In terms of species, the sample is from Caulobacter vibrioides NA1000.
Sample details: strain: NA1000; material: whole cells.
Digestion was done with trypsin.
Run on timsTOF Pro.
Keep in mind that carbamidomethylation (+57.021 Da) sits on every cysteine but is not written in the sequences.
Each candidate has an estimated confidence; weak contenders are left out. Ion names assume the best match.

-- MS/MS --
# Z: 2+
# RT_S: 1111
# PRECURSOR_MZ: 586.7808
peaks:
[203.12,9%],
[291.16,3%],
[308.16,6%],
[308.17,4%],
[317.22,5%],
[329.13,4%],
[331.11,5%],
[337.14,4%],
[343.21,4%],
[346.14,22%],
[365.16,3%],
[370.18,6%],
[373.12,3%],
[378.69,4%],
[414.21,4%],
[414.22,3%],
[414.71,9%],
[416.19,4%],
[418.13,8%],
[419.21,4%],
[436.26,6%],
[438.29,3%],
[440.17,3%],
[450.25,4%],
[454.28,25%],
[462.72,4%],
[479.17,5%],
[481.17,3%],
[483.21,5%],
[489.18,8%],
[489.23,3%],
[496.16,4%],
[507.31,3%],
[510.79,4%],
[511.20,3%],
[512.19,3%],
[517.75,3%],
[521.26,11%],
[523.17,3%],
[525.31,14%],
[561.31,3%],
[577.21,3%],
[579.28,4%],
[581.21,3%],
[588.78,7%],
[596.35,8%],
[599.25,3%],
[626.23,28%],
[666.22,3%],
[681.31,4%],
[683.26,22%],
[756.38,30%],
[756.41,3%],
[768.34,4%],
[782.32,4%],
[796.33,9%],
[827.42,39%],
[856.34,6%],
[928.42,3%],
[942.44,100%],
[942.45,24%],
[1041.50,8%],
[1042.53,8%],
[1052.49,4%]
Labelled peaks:
m/z 317.22: y3 +GIK
m/z 454.28: y4 +H
m/z 525.31: y5 +A
m/z 596.35: y6 +A
m/z 756.38: y7 +C
m/z 378.69: y7 2+
m/z 827.42: y8 +A
m/z 414.21: y8 2+
m/z 942.44: y9 +D
m/z 521.26: y10 2+ +V
m/z 346.14: b3 +MVD
m/z 577.21: b5 +AC
m/z 856.34: b8 +AAH
m/z 370.18: y7-NH3 2+
m/z 462.72: y9-H2O 2+
m/z 203.12: a2
m/z 308.17: int. HGI
m/z 440.17: int. CAAH
Match: MVDACAAHGIK (99%)
Precursor mass error: -0.6 ppm
Cleavages seen: 8 of 10
Organism: Caulobacter vibrioides
Precursor neutral mass: 1171.547 Da